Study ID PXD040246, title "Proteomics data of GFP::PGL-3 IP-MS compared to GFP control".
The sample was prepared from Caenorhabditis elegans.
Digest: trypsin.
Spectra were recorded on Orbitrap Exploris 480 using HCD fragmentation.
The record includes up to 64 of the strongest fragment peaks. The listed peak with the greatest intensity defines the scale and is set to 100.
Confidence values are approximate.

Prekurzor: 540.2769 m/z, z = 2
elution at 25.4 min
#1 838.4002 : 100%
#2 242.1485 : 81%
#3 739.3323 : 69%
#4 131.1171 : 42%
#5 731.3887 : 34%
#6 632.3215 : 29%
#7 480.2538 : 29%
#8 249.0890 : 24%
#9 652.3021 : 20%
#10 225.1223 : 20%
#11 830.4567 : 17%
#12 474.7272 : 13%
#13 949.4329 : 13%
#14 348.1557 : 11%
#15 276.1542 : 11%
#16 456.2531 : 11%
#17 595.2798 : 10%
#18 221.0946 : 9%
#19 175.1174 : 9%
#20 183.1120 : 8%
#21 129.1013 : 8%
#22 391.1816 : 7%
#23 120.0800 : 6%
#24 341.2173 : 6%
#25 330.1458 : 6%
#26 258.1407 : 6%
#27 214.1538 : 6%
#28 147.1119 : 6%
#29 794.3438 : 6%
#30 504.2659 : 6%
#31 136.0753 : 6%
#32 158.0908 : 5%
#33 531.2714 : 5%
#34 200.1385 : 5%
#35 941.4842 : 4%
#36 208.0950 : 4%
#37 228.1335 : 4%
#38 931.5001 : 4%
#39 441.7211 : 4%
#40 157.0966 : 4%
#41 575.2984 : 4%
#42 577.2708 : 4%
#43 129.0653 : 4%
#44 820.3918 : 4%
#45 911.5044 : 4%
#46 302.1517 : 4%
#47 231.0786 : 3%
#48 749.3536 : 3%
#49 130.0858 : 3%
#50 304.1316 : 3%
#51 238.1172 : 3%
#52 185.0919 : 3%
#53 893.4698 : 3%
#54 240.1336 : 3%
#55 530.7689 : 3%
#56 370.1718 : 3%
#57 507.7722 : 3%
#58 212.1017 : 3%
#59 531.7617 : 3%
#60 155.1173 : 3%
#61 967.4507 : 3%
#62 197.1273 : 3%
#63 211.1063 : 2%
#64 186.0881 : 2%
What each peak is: y1 = 175.12, y4 = 480.25, y5 = 595.28, y6 = 652.30, y7 = 739.33, y7 2+ = 370.17, y8 = 838.40, b2 = 242.15, b3 = 341.22, y1-NH3 = 158.09, y5-H2O = 577.27, y8-H2O = 820.39, y9-NH3 = 949.43, y9-H2O 2+ = 474.73, b2-NH3 = 225.12, a2 = 214.15, precursor-H2O 2+ = 531.27, precursor-NH3 2+ = 531.76, internal QV-CO = 200.14, internal QV = 228.13, F immonium = 120.08
Best candidate: LQVSGN[+0.9840]GTFR
Estimated confidence: 98%
Also possible: -
Molecular formula: C46H74N14O16
Calculated mass: 1078.5407 Da
Precursor error: -1.4 ppm
Intensity explained: 56%
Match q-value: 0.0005
Protein: COP9 signalosome complex subunit 1 (csn-1, Q9GS00)
Neutral mass: 1078.539 Da